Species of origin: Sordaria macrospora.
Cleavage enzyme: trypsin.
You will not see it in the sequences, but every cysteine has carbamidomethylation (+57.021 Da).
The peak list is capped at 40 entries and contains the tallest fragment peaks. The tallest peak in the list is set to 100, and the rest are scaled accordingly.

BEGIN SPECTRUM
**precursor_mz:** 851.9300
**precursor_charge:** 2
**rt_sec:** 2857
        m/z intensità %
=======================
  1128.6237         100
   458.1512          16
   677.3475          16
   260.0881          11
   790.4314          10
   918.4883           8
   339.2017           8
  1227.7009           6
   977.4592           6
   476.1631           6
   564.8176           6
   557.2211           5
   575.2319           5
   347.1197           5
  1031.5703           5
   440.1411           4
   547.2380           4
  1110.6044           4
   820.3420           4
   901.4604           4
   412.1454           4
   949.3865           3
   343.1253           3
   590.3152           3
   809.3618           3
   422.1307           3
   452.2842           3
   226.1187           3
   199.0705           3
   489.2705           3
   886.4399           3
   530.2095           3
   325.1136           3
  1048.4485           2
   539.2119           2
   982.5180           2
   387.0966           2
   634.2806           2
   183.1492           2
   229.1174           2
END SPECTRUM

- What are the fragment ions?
  y(4)+ = 489.27, y(5)+ +T = 590.32, y(6)+ +S = 677.35, y(7)+ +I = 790.43, y(8)+ +Q = 918.49, y(9)+ +L = 1031.57, y(10)+ +P = 1128.62, y(10)++ = 564.82, y(11)+ +V = 1227.70, b(5)+ = 476.16, b(6)+ +V = 575.23, y(8)-NH3+ = 901.46, b(2)-H2O+ = 199.07, b(4)-H2O+ = 343.13, b(5)-H2O+ = 458.15, b(6)-H2O+ = 557.22, a(6)+ = 547.24, internal VE = 229.12, internal SGD = 260.09, internal PLQ = 339.20, internal SSGD = 347.12, internal PLQI = 452.28

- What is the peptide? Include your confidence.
  ESSGDVPLQISTNVEK
Certainty: confident
Could also be: none found
Likely co-fragmented peptide: VVFPGAGAGASEGSNGM[Oxidation]VEGESGEGER (3+), giving y(6)+ = 634.28, y(8)+ = 820.34, y(9)+ = 949.39, y(10)+ = 1048.45